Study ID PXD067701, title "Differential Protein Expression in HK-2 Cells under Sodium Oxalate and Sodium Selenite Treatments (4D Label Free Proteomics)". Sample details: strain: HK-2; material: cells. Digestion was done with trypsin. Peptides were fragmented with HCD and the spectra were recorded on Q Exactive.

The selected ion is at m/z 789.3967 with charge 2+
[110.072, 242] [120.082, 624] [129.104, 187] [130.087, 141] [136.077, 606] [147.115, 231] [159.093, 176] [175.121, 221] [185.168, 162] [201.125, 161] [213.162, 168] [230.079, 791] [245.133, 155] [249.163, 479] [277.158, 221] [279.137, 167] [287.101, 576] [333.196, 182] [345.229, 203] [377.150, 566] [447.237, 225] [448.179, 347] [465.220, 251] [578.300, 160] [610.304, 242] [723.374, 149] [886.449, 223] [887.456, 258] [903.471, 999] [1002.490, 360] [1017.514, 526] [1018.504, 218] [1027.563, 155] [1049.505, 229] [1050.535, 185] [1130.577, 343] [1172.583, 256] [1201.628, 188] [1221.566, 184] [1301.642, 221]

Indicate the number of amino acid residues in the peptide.
Peptide length = 14 residues.

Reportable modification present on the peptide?
Yes, it is modified: carbamidomethylation on C11.

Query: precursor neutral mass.
The neutral mass is 1576.779 Da, from (m/z − 1.00728) × 2.

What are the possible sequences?
1. DNFALNPDILC[Carbamidomethyl]SAK: 0.99

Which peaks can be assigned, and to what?
y1 = 147.12, y4 = 465.22, y5 = 578.30, y8 = 903.47, y9 = 1017.51, y10 = 1130.58, y11 = 1201.63, b2 = 230.08, b3 = 377.15, b4 = 448.18, y1-18 = 129.10, y1-17 = 130.09, y2-17 = 201.13, y8-17 = 886.45, y13-17^2 = 723.37, Imm-F = 120.08

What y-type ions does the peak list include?
y1, y4, y5, y8, y9, y10 and y11.

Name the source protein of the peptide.
Telomere-associated protein RIF1 (RIF1, Q5UIP0), residues 302 to 315.

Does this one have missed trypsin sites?
Count: 0.

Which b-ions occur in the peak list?
b2, b3 and b4.